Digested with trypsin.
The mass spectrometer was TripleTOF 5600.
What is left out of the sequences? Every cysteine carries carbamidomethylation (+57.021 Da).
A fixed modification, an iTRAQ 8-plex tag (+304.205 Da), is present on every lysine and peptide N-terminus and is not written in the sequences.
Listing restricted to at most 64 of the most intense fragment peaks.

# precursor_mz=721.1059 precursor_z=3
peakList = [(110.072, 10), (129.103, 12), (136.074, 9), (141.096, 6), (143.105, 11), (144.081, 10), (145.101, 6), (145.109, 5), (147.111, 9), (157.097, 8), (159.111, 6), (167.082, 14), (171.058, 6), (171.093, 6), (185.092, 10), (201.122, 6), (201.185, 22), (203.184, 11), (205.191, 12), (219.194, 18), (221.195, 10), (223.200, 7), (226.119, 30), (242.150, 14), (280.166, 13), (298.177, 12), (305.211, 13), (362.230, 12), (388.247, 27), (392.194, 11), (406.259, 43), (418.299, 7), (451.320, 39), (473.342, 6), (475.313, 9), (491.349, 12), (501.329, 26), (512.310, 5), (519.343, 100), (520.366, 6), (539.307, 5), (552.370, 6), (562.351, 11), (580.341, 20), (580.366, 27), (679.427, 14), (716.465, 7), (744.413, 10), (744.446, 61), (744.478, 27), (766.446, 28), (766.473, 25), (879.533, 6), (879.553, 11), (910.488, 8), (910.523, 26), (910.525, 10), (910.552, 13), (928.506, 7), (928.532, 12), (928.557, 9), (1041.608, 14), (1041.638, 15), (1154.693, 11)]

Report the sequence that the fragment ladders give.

The precursor ion (m/z 721.1059, charge 3+) has a neutral mass of 2160.296 Da.

y ions: C-terminus first, starting mass water plus a proton (19.018):
y1 451.320: +432.302 = K(+304.21)
y2 580.366: +129.046 = E
y3 679.427: +99.061 = V
y4 766.473: +87.046 = S
y5 879.553: +113.080 = L/I
From: last y ion; to: whole peptide (MH+); difference: 1281.75 = residues left unassigned

Series: b; read from: N-terminus; start: a proton (1.007):
b1 406.259: +405.252 = T with the terminal +304.21
b2 519.343: +113.084 = L/I
b4 744.446: +225.103 = maybe P + Q; order not shown
b6 928.532: +184.086 = maybe P + S; order not shown
b8 1154.693: +226.161 = tentatively L/I + L/I

The complement of y 879.553 lies 128.06 from b 1154.693: Q

The steps fix TL(225.103 Da)(184.086 Da)(226.161 Da)QLSVEK, where a mass stands for residues that they leave open. L is written for L/I.

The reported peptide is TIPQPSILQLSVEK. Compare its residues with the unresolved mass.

Gap 225.103 -> PQ (225.111)
Gap 184.086 -> PS (184.085)
Gap 226.161 -> IL (226.168)
Its calculated mass is 2160.298 Da, and the precursor gives 2160.296.

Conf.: 0.99
What each peak is:
- 451.320: y1 +K
- 580.366: y2 +E
- 679.427: y3 +V
- 766.473: y4 +S
- 879.553: y5 +L
- 406.259: b1 +T
- 519.343: b2 +I
- 744.446: b4 +PQ
- 928.532: b6 +PS
- 1041.638: b7 +I
- 1154.693: b8 +L
- 562.351: y2-H2O
- 501.329: b2-H2O
- 910.525: b6-H2O
- 491.349: a2
- 157.097: int. PS-CO
- 167.082: int. PS-H2O
- 185.092: int. PS
- 201.122: int. SI
- 226.119: int. PQ
- 242.150: int. LQ
- 280.166: int. PSI-H2O
- 298.177: int. PSI
- 305.211: cleaved tag